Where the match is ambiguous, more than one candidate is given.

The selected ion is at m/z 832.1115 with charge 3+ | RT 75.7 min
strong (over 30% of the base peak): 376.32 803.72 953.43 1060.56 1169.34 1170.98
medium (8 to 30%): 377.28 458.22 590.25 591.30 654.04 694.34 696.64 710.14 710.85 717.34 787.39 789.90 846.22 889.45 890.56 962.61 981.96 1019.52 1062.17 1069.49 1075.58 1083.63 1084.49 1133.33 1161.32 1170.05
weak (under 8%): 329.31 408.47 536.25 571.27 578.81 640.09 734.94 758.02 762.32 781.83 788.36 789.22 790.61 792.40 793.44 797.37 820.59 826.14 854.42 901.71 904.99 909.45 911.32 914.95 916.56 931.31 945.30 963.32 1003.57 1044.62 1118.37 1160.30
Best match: unknown
Measured neutral mass: 2493.313 Da

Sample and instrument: The sample analysed here came from Homo sapiens. The sample: material: cells (streptavidin-enriched proximity-labeled proteins); genotype: doxycycline-inducible AT1R-APEX overexpression; extract: biotin-streptavidin enrichment; method: TMT multiplexed labeling, Orbitrap. The protease here was trypsin. Which fragmentation method? CID. Fragment m/z values are accurate only to about 0.5.